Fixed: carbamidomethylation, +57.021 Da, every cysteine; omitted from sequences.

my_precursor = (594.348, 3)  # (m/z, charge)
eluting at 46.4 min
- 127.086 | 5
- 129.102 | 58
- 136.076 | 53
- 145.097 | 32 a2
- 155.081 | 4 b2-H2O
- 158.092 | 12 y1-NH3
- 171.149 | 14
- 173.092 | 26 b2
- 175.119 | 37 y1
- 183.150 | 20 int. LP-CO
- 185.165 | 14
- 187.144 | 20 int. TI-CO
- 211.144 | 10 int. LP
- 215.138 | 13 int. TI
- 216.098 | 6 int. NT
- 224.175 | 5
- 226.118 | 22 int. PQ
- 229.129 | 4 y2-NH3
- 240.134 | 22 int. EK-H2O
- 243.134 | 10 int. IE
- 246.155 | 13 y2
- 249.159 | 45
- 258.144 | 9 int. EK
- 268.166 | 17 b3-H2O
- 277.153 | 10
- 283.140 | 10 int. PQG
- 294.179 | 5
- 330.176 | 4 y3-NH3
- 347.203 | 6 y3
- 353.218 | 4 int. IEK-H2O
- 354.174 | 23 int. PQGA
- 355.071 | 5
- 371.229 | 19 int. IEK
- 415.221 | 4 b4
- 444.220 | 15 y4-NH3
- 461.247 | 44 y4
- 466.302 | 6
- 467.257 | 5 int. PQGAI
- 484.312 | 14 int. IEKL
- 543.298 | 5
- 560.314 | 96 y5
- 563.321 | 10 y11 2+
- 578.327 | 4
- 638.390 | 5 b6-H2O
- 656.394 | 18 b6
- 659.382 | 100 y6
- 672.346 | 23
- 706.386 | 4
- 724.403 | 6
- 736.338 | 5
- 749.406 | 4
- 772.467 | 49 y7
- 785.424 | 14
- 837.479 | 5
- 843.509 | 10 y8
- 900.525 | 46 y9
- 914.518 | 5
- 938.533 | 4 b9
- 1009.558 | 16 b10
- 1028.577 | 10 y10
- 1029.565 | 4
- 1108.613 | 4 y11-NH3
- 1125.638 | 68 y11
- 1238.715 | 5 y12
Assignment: ATIEKLPQGAIVVNTAR
Estimated confidence: confident, 99%
Monoisotopic mass: 1780.0207 Da; Bonds covered: 14 of 16; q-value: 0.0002; Neutral mass: 1780.022 Da; Order not shown by the fragments: A1-T2, I3-E4

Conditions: Source organism: Hyphomicrobium sp. MC8b. Experimental condition: strain: MC8b; material: cells; medium: mineral minimal medium; time: exponential phase; genome: PRJEB40967. Digest: trypsin. Mass spectrometer: Q Exactive HF.